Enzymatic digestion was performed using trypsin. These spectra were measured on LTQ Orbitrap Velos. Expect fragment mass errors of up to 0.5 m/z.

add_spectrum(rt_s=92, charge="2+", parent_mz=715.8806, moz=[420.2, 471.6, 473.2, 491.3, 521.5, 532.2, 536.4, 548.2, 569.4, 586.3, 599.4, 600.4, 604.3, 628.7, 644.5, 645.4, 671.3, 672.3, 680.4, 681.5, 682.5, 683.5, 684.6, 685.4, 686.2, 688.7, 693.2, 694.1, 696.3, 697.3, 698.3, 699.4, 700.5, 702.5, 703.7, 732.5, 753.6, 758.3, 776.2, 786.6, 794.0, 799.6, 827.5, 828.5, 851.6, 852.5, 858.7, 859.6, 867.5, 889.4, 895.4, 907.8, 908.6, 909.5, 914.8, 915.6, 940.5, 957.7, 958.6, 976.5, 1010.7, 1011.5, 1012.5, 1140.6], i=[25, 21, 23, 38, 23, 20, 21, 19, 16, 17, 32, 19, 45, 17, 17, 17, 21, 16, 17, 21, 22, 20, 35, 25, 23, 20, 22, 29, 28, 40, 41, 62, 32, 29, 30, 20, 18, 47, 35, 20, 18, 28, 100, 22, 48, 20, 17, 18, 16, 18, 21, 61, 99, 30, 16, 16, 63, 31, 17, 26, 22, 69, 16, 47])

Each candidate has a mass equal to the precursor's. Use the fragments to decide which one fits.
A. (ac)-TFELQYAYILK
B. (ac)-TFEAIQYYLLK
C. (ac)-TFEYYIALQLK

B, namely (ac)-TFEAIQYYLLK.

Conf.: 0.85
Identified fragments: 420.2 b3, 473.2 b4-18, 491.3 b4, 536.4 y4, 586.3 b5-18, 604.3 b5, 644.5 y10^2, 699.4 y5, 700.5 y5+i, 827.5 y6, 828.5 y6+i, 895.4 b7, 940.5 y7, 1011.5 y8, 1012.5 y8+i, 1140.6 y9